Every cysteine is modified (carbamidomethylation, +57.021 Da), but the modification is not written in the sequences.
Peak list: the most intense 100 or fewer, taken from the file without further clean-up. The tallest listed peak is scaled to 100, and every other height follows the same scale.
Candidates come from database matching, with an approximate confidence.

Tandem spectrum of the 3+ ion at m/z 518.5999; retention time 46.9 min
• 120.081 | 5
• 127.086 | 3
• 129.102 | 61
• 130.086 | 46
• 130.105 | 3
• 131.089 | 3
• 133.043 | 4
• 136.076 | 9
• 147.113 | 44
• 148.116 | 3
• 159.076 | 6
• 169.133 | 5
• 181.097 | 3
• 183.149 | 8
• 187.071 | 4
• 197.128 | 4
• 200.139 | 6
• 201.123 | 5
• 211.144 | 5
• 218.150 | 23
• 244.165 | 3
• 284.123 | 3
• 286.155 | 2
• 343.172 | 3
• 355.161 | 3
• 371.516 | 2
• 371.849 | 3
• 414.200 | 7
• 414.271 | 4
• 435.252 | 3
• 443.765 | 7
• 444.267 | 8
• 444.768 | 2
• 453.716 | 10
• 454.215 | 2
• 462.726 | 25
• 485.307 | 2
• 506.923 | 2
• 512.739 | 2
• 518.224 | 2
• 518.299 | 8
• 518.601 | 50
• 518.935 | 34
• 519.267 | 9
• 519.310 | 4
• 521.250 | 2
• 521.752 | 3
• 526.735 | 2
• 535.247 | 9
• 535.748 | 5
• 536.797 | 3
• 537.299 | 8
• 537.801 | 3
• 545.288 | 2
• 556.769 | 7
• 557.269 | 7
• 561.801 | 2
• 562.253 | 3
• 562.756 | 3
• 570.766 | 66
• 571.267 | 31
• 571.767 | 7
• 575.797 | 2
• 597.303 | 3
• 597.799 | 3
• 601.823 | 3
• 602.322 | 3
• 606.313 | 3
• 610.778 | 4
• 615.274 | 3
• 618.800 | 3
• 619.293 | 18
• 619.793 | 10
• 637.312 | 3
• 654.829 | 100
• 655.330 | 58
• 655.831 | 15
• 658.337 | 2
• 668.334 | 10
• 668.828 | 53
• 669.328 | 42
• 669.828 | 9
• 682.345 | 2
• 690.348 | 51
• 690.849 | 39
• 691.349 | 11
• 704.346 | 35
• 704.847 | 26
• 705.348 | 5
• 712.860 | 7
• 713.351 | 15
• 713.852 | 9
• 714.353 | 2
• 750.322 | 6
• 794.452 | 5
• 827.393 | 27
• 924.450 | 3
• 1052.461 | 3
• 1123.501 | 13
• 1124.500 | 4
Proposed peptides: {"GERFMERYAPVAK": "99%"}
Calculated mass: 1552.7820 Da
Error: -2.7 ppm
Share of listed intensity explained: 57%
Bond coverage: 9 of 12
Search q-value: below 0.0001
Precursor neutral mass: 1552.778 Da
Peak annotations: 570.766 [b9++]; 129.102 [y1-H2O]; 668.828 [b11++]; 518.601 [precursor+++]; 130.086 [y1-NH3]; 147.113 [y1]; 669.328 [b11++ 13C]; 704.346 [b12++]; 518.935 [precursor+++ 13C]; 571.267 [b9++ 13C]; 704.847 [b12++ 13C]; 218.150 [y2]; 619.293 [b10++]; 1123.501 [b9-NH3]; 619.793 [b10++ 13C]; 453.716 [b7++]; 669.828 [b11++ 13C2]; 535.247 [b8++]; 519.267 [precursor+++ 13C2]; 136.076 [immonium Y]; 571.767 [b9++ 13C2]; 750.322 [b6]; 159.076 [a2]; 200.139 [y2-H2O]; 201.123 [y2-NH3]; 120.081 [immonium F]; 169.133 [internal-PV-CO]; 535.748 [b8++ 13C]; 705.348 [b12++ 13C2]; 1124.500 [b9-NH3 13C]; 610.778 [b10-NH3++]; 414.271 [y4]; 197.128 [internal-PV]; 187.071 [b2]; 131.089 [y1-NH3 13C]; 606.313 [y10++]; 343.172 [b3]; 130.105 [y1-H2O 13C]; 597.799 [y10-NH3++]; 562.253 [b9-NH3++]; 562.756 [b9-NH3++ 13C]; 1052.461 [b8-NH3]; 148.116 [y1 13C]; 454.215 [b7++ 13C]; 526.735 [b8-NH3++]; 485.307 [y5]

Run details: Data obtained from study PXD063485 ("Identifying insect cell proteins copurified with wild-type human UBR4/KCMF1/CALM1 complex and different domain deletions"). The sample was sourced from Trichoplusia ni. The sample: strain: High Five cells; material: purified recombinant human UBR4/KCMF1/CALM1 complex with copurified insect proteins; extract: HisTrap affinity and size-exclusion purification. Enzyme: trypsin. Fragmentation was carried out by HCD, with Orbitrap Exploris 480 as the instrument.